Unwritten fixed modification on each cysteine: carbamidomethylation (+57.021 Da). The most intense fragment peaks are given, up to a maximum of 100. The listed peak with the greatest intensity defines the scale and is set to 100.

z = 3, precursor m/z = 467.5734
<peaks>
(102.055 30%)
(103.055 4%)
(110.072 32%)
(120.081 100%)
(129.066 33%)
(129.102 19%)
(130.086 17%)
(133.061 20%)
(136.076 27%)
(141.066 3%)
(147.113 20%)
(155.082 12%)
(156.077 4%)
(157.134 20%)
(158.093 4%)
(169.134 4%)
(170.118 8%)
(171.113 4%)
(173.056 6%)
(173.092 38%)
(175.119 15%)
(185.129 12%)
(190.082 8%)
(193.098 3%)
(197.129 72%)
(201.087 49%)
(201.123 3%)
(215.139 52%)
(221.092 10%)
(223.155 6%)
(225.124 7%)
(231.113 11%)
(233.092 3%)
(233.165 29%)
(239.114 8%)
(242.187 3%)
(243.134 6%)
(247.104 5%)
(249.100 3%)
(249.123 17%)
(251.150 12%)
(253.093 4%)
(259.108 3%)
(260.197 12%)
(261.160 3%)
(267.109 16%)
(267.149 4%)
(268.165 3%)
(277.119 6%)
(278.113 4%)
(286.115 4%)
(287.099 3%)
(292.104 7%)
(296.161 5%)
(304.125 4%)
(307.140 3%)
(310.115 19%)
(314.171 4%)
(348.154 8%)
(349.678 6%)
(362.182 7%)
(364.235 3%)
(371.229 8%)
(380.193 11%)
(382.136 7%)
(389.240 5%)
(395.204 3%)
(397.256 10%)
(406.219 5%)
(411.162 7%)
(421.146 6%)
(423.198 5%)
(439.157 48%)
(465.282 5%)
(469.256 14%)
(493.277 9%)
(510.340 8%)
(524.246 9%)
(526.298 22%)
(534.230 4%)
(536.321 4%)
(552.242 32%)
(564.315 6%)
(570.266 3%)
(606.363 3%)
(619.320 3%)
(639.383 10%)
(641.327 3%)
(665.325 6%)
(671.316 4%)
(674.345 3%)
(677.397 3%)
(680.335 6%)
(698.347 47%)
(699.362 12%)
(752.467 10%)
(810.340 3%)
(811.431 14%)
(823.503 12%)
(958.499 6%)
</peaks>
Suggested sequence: EIAEFIGDHEIK
Posterior probability: 0.99
Not ruled out: none close
Explained intensity: 43%; Bond coverage: 10 of 11; Protein: DegV domain-containing protein SAV1425 (SAV1425, P67370); Organism: Staphylococcus aureus; Order not shown by the fragments: E1-I2
Fragment assignments:
| m/z | ion |
|---|---|
| 102.055 | a(1) |
| 110.072 | imm. H |
| 120.081 | imm. F |
| 129.102 | y(1)-H2O |
| 130.086 | y(1)-NH3 |
| 147.113 | y(1) |
| 215.139 | a(2) |
| 225.124 | b(2)-H2O |
| 242.187 | y(2)-H2O |
| 243.134 | b(2) |
| 260.197 | y(2) |
| 296.161 | b(3)-H2O |
| 310.115 | GDH internal |
| 314.171 | b(3) |
| 348.154 | AEF internal |
| 349.678 | y(6)^2+ |
| 362.182 | HEI-H2O internal |
| 371.229 | y(3)-H2O |
| 380.193 | HEI internal |
| 382.136 | DHE internal |
| 389.240 | y(3) |
| 406.219 | y(7)^2+ |
| 423.198 | IGDH internal |
| 439.157 | GDHE internal |
| 526.298 | y(4) |
| 641.327 | y(5) |
| 680.335 | y(6)-H2O |
| 698.347 | y(6) |
| 811.431 | y(7) |
| 958.499 | y(8) |

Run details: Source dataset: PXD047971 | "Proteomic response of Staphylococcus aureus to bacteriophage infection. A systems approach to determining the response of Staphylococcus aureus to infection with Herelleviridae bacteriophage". The sample analysed here came from Staphylococcus aureus. Sample conditions: strain: SA191REV (sequence type 239); material: cells; medium: LB. The proteins underwent trypsin digestion. Instrument | Q Exactive HF.